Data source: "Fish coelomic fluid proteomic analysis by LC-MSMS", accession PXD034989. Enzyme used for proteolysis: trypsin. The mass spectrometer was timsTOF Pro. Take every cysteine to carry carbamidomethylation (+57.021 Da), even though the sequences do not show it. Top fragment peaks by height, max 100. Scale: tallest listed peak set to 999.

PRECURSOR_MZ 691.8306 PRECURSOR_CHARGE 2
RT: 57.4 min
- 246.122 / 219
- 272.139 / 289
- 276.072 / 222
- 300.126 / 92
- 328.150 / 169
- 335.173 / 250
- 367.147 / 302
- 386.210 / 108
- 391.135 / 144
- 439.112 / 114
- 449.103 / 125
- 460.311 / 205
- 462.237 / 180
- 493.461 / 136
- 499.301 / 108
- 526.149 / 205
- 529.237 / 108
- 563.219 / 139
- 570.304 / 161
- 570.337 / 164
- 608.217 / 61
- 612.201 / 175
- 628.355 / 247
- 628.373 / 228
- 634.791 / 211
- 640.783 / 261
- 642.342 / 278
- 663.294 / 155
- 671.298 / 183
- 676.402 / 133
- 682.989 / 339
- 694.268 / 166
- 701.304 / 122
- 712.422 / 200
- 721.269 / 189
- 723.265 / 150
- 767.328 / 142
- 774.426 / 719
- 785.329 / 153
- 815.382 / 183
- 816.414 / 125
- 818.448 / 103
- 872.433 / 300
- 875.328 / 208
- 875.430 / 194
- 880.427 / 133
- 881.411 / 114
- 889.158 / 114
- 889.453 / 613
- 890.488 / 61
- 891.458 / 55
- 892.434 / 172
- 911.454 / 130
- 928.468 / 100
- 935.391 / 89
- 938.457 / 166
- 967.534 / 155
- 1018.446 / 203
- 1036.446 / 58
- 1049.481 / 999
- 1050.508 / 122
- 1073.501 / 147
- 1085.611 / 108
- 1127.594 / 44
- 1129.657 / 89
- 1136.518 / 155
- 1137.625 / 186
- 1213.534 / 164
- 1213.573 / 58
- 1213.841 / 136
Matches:
* GLYCDFGAPINR (confidence 90%)
Modified residues: only the fixed ones; Elemental formula: C61H91N17O18S; Monoisotopic mass: 1381.6449 Da; Precursor error: +1.3 ppm; Explained intensity: 24%; Bonds covered: 5 of 11; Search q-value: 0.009; Order not shown by the fragments: G1-Y3, F6-G7, P9-R12
Explained peaks: 1049.48 y9, 774.43 y7, 889.45 y8, 872.43 y8-NH3, 272.14 y2-NH3, 570.34 y5, 499.30 y4